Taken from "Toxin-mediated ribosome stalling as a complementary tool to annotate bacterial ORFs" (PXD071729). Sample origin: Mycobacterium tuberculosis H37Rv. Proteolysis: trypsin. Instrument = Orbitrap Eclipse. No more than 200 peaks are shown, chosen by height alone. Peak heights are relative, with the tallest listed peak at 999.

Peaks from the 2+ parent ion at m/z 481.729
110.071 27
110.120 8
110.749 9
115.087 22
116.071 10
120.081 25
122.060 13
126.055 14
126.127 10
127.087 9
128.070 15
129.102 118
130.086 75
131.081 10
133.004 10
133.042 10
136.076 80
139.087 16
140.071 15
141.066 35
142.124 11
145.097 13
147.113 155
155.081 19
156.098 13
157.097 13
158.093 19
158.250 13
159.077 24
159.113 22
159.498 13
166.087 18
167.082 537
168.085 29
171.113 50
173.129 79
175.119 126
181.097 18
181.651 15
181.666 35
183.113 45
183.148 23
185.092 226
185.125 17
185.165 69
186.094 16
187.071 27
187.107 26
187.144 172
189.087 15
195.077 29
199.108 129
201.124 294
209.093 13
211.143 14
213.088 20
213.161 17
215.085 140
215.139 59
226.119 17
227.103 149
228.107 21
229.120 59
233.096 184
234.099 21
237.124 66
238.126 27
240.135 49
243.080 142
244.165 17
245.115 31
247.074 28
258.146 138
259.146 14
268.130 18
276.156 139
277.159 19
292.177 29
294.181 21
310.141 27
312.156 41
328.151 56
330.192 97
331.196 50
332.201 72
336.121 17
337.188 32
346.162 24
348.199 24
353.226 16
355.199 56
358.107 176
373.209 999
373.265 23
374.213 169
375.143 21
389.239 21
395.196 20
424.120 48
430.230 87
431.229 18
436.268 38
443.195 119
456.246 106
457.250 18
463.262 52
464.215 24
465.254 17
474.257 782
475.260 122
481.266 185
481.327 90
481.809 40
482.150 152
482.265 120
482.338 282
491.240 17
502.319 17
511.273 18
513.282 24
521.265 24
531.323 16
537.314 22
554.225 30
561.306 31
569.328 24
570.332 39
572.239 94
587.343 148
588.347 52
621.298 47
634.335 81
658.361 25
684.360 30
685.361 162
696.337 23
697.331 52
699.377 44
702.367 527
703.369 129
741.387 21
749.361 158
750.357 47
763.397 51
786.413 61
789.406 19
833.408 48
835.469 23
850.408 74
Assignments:
- 147.113: y1 +K
- 276.156: y2 +E
- 373.209: y3 +P
- 474.257: y4 +T
- 587.343: y5 +I
- 702.367: y6 +D
- 833.408: y7 +M
- 129.102: y1-H2O
- 130.086: y1-NH3
- 258.146: y2-H2O
- 355.199: y3-H2O
- 456.246: y4-H2O
- 229.120: y4-NH3++
- 569.328: y5-H2O
- 684.360: y6-H2O
- 243.080: b2-H2O
- 358.107: b3-H2O
- 572.239: b5-H2O
- 233.096: a2
- 171.113: internal-TP-CO
- 181.097: internal-TP-H2O
- 187.144: internal-IT-CO
- 199.108: internal-TP
- 209.093: internal-PE-H2O
- 215.139: internal-IT
- 227.103: internal-PE
- 247.074: internal-MD
- 310.141: internal-TPE-H2O
- 328.151: internal-TPE
- 228.107: internal-PE isotope
- 234.099: a2 isotope
- 277.159: y2 isotope
- 374.213: y3 isotope
- 457.250: y4-H2O isotope
- 475.260: y4 isotope
- 588.347: y5 isotope
- 703.369: y6 isotope
ID: EMDITPEK
Conf.: high
Elemental formula: C40H67N9O16S; Theoretical neutral mass: 961.4426 Da; Share of listed intensity explained: 49%; Bond coverage: 7 of 7; Species: Mycobacterium tuberculosis